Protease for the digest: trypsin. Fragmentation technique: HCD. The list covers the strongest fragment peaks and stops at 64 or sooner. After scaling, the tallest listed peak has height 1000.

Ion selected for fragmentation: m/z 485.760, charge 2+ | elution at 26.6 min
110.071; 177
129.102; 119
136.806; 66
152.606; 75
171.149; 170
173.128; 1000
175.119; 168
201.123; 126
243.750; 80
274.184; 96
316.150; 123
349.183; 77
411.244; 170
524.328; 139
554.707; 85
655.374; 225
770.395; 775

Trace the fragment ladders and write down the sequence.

Precursor: m/z 485.760; charge: 2+; neutral mass: 969.505 Da.

The y ladder begins at 19.018 (water plus a proton) and is read from the C-terminus:
y1 175.119: +156.101 = R
y2 274.184: +99.065 = V
y3 411.244: +137.060 = H
y4 524.328: +113.084 = L/I
y5 655.374: +131.046 = M
y6 770.395: +115.021 = D
Taking the last y ion from MH+ leaves 200.12 = maybe L/I + S, or T + V; order not shown

Start at 1.007 (a proton) and follow the b series from the N-terminus:
b2 201.123: +200.116 = maybe L/I + S, or T + V; order not shown
b3 316.150: +115.027 = D

Putting the steps together: [200.116 Da]DMLHVR. This is not a full sequence. Read L as L or I.

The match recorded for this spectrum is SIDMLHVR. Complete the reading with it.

200.116 Da is SI, whose residues add up to 200.116.
Calculated mass 969.507 Da; observed 969.505 Da.

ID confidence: near certain
Ions assigned:
ion	m/z
y1	175.119
y2	274.184
y3	411.244
y4	524.328
y5	655.374
y6	770.395
b2	201.123
b3	316.150
a2	173.128
imm(H)	110.071